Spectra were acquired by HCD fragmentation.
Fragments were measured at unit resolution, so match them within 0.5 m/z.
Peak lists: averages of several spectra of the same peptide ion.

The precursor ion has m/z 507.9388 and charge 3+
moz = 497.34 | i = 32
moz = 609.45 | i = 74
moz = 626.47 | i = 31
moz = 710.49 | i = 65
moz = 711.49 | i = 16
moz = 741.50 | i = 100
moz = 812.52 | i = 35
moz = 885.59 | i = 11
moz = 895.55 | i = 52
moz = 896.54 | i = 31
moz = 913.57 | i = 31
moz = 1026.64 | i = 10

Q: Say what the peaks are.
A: 609.45 (y5) | 710.49 (y6 +T) | 626.47 (b5) | 741.50 (b6 +D) | 812.52 (b7 +A) | 913.57 (b8 +T) | 1026.64 (b9 +L) | 895.55 (b8-H2O) | 885.59 (a8) | 711.49 (y6 iso1)

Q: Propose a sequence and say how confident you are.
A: VRELQDATLYASR
Match probability: 0.99

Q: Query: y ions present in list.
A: y5 and y6.

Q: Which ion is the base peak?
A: m/z 741.50, ion b6, the first 6 residues (VRELQD), charge 1+.